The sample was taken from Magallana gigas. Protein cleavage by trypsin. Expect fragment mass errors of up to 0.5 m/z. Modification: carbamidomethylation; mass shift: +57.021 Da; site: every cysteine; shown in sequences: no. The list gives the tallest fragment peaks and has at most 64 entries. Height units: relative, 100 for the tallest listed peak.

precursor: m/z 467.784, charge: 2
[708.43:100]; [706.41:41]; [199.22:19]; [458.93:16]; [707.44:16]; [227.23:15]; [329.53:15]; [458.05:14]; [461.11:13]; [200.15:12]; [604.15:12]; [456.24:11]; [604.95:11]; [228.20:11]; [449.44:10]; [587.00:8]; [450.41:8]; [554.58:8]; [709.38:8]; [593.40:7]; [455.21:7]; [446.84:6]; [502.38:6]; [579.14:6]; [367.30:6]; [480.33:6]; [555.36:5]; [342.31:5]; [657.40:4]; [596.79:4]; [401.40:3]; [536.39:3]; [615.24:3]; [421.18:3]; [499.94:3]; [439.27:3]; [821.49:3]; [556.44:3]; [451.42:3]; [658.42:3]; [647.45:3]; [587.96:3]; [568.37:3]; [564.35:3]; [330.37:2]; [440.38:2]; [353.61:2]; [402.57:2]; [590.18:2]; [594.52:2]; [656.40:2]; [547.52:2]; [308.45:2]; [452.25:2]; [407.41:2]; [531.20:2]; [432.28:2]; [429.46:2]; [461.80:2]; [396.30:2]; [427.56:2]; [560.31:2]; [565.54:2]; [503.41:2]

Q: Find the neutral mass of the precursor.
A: (m/z − 1.00728) × 2 = 933.553 Da.

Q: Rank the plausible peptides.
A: LIDLIYGK (very strong, 99%)

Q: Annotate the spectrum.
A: y6 (708.43), a2 (199.22), parent-H2O++ (458.93), b2 (227.23), y6 iso1 (709.38), y5 (593.40), y3 (367.30), y4 (480.33), b3 (342.31), y7 (821.49), b5 (568.37), y5 iso1 (594.52)